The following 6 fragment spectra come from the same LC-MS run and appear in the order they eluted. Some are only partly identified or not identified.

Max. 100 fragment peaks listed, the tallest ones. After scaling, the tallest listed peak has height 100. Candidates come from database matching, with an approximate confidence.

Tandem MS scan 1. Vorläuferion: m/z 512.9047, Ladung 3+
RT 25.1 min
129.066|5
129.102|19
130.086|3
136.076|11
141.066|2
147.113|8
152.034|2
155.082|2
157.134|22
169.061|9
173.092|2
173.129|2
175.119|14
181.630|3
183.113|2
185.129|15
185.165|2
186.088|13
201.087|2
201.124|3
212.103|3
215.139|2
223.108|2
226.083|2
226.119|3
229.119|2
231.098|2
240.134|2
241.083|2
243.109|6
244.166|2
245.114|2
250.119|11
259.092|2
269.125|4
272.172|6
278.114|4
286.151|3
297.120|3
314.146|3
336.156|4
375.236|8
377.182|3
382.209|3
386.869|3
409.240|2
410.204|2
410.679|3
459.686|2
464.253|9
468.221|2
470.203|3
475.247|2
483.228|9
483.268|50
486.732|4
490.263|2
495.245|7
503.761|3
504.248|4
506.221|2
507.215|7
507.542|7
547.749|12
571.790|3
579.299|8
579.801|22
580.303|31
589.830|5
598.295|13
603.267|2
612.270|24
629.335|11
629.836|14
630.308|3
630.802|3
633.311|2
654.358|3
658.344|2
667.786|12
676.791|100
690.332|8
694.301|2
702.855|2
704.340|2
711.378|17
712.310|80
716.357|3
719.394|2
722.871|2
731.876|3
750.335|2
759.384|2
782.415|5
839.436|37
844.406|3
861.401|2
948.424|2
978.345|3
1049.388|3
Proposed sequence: LAEEESCREDVTR
Confidence: confident, 99%
Calculated monoisotopic mass: 1535.6886 Da
Assignments: y(1) (175.12); y(3) (375.24); y(4) (490.26); y(8)^2 (483.23); y(9)^2 (547.75); y(10)^2 (612.27); y(11)^2 (676.79); y(12)^2 (712.31); b(2) (185.13); y(8)-NH3 (948.42); y(10)-H2O^2 (603.27); y(11)-H2O^2 (667.79); a(2) (157.13)

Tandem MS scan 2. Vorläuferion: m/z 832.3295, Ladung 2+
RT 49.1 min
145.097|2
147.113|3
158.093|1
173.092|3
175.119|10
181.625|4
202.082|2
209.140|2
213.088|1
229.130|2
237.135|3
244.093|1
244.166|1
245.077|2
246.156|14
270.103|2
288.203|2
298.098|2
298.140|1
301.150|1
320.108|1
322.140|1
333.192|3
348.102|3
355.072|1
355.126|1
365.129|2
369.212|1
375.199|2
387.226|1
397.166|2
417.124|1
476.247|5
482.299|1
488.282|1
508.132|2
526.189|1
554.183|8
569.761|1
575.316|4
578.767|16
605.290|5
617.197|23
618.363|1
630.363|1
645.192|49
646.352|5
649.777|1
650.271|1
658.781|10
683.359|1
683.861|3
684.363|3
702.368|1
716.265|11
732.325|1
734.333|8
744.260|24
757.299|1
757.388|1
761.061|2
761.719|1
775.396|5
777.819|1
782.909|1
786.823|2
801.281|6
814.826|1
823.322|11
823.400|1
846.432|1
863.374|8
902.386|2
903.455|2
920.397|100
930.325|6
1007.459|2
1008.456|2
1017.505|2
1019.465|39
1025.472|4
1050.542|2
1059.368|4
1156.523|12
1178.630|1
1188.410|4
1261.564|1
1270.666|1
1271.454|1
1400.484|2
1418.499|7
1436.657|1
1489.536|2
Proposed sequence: C(+39.99)GFC(+57.02)HVGEEETEAR
Confidence: leaning, 75%
Assignments: y(1) (175.12); y(2) (246.16); y(3) (375.20); y(4) (476.25); y(5) (605.29); y(6) (734.33); y(7) (863.37); y(8) (920.40); y(9) (1019.47); y(10) (1156.52); y(10)^2 (578.77); y(11)^2 (658.78); b(3) (348.10); b(4) (508.13); b(5) (645.19); b(6) (744.26); b(7) (801.28); b(8) (930.33); b(9) (1059.37); b(10) (1188.41); b(12) (1418.50); b(13) (1489.54); y(1)-NH3 (158.09); y(2)-NH3 (229.13); y(8)-H2O (902.39); y(10)-H2O^2 (569.76); y(11)-H2O^2 (649.78); y(11)-NH3^2 (650.27); b(11)-H2O (1271.45); b(12)-H2O (1400.48); a(3) (320.11); a(5) (617.20); a(6) (716.27); precursor-H2O^2 (823.32); int(HV-CO) (209.14); int(HV) (237.14); int(C(+57.02)H-CO) (270.10); int(C(+57.02)H) (298.10); int(GFC(+57.02)) (365.13); int(C(+57.02)HV) (397.17)

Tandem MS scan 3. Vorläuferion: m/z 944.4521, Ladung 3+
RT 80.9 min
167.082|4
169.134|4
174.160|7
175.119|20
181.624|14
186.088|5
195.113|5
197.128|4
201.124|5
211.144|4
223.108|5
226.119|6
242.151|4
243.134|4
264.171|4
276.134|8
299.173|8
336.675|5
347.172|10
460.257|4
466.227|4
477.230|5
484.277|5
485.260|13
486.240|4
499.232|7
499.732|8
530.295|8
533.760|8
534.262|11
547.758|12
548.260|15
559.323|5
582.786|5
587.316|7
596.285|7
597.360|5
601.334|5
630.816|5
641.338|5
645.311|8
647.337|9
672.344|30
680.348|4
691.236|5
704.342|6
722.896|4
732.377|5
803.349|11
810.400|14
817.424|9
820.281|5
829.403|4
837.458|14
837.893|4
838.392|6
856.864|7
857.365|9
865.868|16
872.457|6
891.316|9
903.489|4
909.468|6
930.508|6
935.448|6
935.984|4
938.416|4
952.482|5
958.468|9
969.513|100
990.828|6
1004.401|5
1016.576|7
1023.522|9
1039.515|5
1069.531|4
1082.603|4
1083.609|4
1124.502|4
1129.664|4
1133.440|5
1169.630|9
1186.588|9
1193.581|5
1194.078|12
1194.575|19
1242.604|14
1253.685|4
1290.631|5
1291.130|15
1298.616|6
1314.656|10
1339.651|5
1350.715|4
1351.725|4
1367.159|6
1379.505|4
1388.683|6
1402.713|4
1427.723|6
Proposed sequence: QGLLDAYHDGAC(+57.02)C(+57.02)SLSIPSIPQNSAR at M+1
Confidence: fairly confident, 90%
Calculated monoisotopic mass: 2829.3174 Da
Assignments: y(1) (175.12); y(6) (672.34); y(6)^2 (336.68); y(8) (872.46); y(9) (969.51); y(9)^2 (485.26); y(10) (1082.60); y(11) (1169.63); b(2) (186.09); b(3) (299.17); y(9)-NH3 (952.48); y(13)-H2O (1351.73); b(11)-NH3 (1124.50); b(16)-H2O^2 (865.87); y(10)+i (1083.61)

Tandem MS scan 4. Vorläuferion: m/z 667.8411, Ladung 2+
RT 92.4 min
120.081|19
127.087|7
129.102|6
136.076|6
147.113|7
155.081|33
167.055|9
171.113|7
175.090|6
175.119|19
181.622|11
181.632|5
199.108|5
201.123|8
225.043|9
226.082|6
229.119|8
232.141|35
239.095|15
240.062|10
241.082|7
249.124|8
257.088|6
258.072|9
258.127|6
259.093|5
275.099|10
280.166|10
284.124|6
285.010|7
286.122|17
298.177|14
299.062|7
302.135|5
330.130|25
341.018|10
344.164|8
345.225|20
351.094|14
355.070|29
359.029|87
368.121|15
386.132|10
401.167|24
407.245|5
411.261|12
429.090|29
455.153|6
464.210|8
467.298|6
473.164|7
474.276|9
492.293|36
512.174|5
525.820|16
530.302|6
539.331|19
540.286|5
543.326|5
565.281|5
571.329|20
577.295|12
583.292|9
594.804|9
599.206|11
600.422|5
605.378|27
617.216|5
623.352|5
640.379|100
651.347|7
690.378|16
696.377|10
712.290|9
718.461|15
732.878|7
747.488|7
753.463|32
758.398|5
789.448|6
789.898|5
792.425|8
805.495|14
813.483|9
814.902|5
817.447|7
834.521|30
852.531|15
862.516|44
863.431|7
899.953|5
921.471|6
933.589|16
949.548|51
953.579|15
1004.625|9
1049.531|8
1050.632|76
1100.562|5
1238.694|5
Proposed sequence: (+27.99)-DNQSGSLLFIGR
Confidence: fairly confident, 85%
Calculated monoisotopic mass: 1333.6626 Da
Assignments: y(1) (175.12); y(2) (232.14); y(3) (345.23); y(4) (492.29); y(5) (605.38); y(6) (718.46); y(7) (805.50); y(8) (862.52); y(9) (949.55); b(2) (258.07); b(3) (386.13); b(4) (473.16); b(6) (617.22); y(10)-H2O^2 (530.30); b(2)-H2O (240.06); b(3)-H2O (368.12); b(4)-H2O (455.15); b(5)-H2O (512.17); b(6)-H2O (599.21); b(7)-H2O (712.29); immonium F (120.08)

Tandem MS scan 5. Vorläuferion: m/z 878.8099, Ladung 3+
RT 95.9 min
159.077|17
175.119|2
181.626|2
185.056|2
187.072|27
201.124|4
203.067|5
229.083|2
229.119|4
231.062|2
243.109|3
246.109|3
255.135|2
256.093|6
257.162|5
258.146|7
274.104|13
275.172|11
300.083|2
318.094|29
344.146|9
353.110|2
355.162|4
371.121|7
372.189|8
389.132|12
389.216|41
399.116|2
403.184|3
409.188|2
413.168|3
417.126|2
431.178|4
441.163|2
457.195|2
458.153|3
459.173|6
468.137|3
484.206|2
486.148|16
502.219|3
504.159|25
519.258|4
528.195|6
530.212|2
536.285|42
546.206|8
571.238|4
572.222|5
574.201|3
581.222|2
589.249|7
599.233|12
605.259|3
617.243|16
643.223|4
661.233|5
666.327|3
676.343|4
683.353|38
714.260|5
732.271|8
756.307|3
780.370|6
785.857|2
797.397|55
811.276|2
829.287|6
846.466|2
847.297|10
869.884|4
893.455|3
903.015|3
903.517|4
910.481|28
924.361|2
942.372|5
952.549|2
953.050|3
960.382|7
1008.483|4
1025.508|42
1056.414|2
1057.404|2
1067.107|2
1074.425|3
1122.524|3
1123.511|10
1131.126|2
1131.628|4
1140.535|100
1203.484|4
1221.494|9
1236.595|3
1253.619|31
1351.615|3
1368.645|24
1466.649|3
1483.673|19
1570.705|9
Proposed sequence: GSEVEDLVLLDEESRPLNLPPALK at M+1
Confidence: leaning, 80%
Assignments: y(15)^2 (846.47); y(16)^2 (903.02); y(17)^2 (952.55); y(20)^2 (1131.13); b(3) (274.10); b(5) (502.22); b(6) (617.24); b(3)-H2O (256.09); b(4)-H2O (355.16); b(5)-H2O (484.21); b(6)-H2O (599.23); a(3) (246.11); a(6) (589.25); y(16)^2+i (903.52); y(17)^2+i (953.05); y(20)^2+i (1131.63)

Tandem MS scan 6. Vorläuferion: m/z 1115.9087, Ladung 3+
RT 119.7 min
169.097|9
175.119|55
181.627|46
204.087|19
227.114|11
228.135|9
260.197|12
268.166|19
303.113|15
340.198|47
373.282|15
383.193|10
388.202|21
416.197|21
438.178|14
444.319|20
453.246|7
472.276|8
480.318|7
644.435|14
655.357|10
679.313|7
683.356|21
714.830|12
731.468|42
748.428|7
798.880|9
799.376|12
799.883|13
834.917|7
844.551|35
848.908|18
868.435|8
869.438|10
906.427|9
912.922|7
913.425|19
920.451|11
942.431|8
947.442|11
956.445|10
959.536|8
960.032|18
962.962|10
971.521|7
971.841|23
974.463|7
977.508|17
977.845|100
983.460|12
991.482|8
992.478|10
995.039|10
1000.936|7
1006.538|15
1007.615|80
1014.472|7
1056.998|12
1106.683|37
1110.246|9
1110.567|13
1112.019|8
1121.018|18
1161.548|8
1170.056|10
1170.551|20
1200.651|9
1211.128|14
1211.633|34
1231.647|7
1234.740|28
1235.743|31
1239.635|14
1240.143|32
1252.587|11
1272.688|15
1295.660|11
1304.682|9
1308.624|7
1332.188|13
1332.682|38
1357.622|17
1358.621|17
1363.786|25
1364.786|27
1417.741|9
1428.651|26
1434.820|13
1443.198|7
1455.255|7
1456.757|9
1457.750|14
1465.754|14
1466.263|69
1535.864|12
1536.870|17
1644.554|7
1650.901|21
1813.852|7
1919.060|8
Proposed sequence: LGGGMPGLGQGPPTDAPAVDTAEQVYISSLALLK with a sodium ion in place of a proton (+21.982 Da); the site is not settled
Confidence: fairly confident, 90%
Assignments: y(2) (260.20); y(3) (373.28); y(4) (444.32); y(6) (644.44); y(7) (731.47); y(8) (844.55); y(9) (1007.62); y(10) (1106.68); y(11) (1234.74); y(12) (1363.79); y(13) (1434.82); y(14) (1535.86); y(15) (1650.90); y(18)^2 (959.54); y(23)^2 (1211.13); y(24)^2 (1239.64); y(26)^2 (1332.19); y(29)^2 (1465.75); b(3) (228.14); b(5) (416.20); b(8) (683.36); b(10) (868.44); b(15) (1357.62); b(16) (1428.65); y(29)-H2O^2 (1456.76); a(5) (388.20); a(8) (655.36); int(PGL) (268.17); int(GGGM) (303.11); int(PAVD) (383.19); int(PGLGQ) (453.25); y(18)^2+i (960.03); y(23)^2+i (1211.63); y(11)+i (1235.74); y(24)^2+i (1240.14); y(26)^2+i (1332.68); b(15)+i (1358.62); y(12)+i (1364.79); y(14)+i (1536.87)

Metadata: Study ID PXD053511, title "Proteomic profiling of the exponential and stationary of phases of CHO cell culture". The sample comes from Cricetulus griseus. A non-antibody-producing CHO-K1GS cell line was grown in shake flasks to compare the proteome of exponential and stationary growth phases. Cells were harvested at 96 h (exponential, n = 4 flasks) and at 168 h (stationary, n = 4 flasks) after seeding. Sample conditions: strain: CHO-K1GS (non-antibody producing); material: cell pellet; medium: CD FortiCHO with 4 mM L-glutamine; treatment: cycloheximide before harvest; dose: 100 µg/ml for 5 min; time: 96 h (exponential phase). The proteins had been digested by trypsin. Fragmentation: HCD; instrument: Orbitrap Eclipse.